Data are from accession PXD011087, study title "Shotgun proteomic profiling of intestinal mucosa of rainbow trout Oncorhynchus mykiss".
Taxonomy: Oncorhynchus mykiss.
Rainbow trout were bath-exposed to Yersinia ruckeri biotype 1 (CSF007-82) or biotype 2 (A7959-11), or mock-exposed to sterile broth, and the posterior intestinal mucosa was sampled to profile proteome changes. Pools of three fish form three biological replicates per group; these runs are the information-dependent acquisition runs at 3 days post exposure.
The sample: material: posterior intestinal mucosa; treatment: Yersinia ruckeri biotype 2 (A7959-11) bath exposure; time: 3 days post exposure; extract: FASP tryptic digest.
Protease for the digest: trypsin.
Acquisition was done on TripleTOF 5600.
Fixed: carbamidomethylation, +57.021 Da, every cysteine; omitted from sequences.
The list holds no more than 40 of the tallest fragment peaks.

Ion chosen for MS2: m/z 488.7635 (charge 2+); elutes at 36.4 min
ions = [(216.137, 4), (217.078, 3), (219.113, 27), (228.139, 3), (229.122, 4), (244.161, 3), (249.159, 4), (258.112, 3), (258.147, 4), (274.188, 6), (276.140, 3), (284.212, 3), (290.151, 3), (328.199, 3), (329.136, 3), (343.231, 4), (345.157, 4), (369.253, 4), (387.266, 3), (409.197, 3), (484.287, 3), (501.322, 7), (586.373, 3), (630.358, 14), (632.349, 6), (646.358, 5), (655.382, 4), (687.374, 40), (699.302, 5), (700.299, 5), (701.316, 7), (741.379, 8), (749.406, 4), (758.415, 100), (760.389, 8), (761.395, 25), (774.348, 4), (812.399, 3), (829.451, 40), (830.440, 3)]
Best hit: FAAGENIVR [firm, 99%]
Elemental formula: C43H69N13O13; Calculated mass: 975.5138 Da; Explained intensity: 63%; Cleavages seen: 7 of 8; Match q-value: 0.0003; Neutral mass: 975.512 Da
Peak annotations:
- 219.113: b2
- 274.188: y2
- 290.151: b3
- 387.266: y3
- 484.287: y4-NH3
- 501.322: y4
- 630.358: y5
- 687.374: y6
- 758.415: y7
- 829.451: y8